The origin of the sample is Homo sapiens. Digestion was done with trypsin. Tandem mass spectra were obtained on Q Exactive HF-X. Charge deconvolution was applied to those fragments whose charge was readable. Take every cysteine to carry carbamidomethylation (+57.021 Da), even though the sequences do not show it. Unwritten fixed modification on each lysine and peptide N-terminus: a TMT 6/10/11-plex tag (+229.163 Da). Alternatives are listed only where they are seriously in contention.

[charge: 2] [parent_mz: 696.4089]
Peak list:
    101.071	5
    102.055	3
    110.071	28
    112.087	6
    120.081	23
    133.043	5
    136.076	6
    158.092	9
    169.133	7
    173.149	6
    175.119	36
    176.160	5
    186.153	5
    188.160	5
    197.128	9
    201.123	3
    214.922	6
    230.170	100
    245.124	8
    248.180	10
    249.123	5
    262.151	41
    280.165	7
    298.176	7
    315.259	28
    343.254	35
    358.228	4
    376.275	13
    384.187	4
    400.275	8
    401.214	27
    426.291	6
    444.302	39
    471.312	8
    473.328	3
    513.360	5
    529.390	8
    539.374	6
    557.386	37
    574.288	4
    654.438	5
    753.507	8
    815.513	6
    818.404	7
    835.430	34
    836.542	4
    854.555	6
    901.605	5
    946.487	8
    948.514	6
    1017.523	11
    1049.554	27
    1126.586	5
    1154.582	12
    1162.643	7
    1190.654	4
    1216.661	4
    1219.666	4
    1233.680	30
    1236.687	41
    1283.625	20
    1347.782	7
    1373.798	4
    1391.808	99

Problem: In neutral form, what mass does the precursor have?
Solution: 1390.803 Da, obtained as 2 × (m/z − 1.00728).

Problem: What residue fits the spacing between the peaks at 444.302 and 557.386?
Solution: The observed gap, 113.084, agrees with the residue mass of leucine or isoleucine (L/I), 113.084.

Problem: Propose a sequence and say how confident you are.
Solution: ITIPVTFESR
Confidence: firm

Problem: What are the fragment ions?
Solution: y(1)+ (175.119), y(2)+ (262.151), y(7)+ (835.430), y(8)+ (948.514), y(9)+ (1049.554), b(1)+ (343.254), b(2)+ (444.302), b(3)+ (557.386), b(4)+ (654.438), b(5)+ (753.507), b(6)+ (854.555), y(1)-NH3+ (158.092), y(2)-NH3+ (245.124), y(7)-NH3+ (818.404), b(2)-H2O+ (426.291), b(3)-H2O+ (539.374), b(6)-H2O+ (836.542), a(1)+ (315.259), a(3)+ (529.390), prec+ (1391.808), int PVT-H2O (280.165), int PVT (298.176), int PVTFE (574.288), E immonium (102.055), R-NH3 immonium (112.087), F immonium (120.081), whole tag (230.170)

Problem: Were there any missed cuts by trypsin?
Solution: No missed sites.

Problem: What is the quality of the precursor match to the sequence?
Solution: The theoretical value, m/z 696.4084, yields a relative error of +0.7 ppm.